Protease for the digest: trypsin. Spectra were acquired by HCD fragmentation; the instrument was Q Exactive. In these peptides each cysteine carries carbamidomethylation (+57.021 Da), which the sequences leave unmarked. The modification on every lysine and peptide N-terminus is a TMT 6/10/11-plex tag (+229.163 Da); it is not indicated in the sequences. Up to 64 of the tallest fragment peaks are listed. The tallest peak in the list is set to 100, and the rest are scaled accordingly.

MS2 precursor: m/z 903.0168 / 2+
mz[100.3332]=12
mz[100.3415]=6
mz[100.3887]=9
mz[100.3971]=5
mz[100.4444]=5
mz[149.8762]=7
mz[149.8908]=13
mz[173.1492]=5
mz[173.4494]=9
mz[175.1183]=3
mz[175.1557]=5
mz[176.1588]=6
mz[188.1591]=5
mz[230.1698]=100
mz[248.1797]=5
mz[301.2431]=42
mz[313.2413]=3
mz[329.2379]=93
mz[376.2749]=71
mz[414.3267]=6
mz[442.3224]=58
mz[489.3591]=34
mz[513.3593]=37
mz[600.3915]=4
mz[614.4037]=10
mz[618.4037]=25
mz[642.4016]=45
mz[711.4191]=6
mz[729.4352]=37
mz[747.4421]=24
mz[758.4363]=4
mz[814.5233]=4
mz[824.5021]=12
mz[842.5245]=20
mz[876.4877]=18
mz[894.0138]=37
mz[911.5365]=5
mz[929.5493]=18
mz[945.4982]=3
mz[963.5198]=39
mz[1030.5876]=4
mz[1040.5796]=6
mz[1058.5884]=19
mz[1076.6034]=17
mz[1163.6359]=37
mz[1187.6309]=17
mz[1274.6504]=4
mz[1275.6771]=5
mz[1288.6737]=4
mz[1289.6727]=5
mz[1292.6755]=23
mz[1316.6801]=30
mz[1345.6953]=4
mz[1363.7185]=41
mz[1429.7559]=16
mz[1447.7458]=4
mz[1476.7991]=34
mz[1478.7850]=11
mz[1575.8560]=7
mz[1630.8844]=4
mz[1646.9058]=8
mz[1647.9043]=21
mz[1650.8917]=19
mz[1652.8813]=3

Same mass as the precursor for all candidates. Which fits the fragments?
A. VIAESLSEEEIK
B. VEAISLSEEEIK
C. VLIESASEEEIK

Candidate A, VIAESLSEEEIK. b and y ions matched to peaks: 22 for A, 18 for B and 16 for C.

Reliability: almost certain, 99%
Fragment annotation: 376.2749 -> y_1, 489.3591 -> y_2, 618.4037 -> y_3, 747.4421 -> y_4, 876.4877 -> y_5, 963.5198 -> y_6, 1076.6034 -> y_7, 1163.6359 -> y_8, 1292.6755 -> y_9, 1363.7185 -> y_10, 1476.7991 -> y_11, 329.2379 -> b_1, 442.3224 -> b_2, 513.3593 -> b_3, 642.4016 -> b_4, 729.4352 -> b_5, 842.5245 -> b_6, 929.5493 -> b_7, 1058.5884 -> b_8, 1187.6309 -> b_9, 1316.6801 -> b_10, 1429.7559 -> b_11, 600.3915 -> y_3-H2O, 1345.6953 -> y_10-H2O, 711.4191 -> b_5-H2O, 824.5021 -> b_6-H2O, 911.5365 -> b_7-H2O, 1040.5796 -> b_8-H2O, 301.2431 -> a_1, 414.3267 -> a_2, 614.4037 -> a_4, 814.5233 -> a_6, 1288.6737 -> a_10, 894.0138 -> p-H2O^2+, 230.1698 -> whole tag, 1289.6727 -> a_10 13C